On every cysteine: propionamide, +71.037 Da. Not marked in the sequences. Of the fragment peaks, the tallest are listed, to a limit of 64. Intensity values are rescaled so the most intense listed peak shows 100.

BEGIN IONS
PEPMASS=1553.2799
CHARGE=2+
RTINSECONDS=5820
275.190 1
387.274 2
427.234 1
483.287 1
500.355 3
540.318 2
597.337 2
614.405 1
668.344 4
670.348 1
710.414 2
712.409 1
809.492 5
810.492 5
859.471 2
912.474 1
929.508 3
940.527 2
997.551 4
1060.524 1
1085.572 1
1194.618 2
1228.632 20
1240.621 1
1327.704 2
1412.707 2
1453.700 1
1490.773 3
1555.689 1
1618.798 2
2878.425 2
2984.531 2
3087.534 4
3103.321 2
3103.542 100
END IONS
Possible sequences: {"NIAQIAVVMGSCTAGGAYVPAMADENIIVR": "near certain"}
Modified residues: only the fixed ones
Precursor error: -0.1 ppm
Protein: Methylcrotonoyl-CoA carboxylase beta chain, mitochondrial (MCCC2, Q9HCC0)
Position in protein: 205-234
Taxon: Homo sapiens
Measured neutral mass: 3104.545 Da
Order not shown by the fragments: N1-I2, A3-Q4, A6-V7, S11-G15, G16-A17, P20-A21, A23-E25, I28-R30
Marked peaks: {"y11": 1228.63, "b8": 809.49, "b8 isotope": 810.49, "b10": 997.55, "y8": 929.51, "y13": 1490.77, "y4": 500.36, "y3": 387.27, "b9": 940.53, "y28": 2878.43, "b5": 540.32, "b14-H2O": 1412.71, "y15": 1618.80, "b7": 710.41, "y12": 1327.70, "y8-NH3": 912.47, "b12-H2O": 1240.62, "b4": 427.23, "y9": 1060.52, "y5": 614.41}

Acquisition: The sample was sourced from Homo sapiens. The sample: material: cerebral cortex; clinical group: Alzheimer disease; extract: sarkosyl-insoluble fraction. Digestion protease: trypsin. Tandem mass spectra were obtained on timsTOF Pro.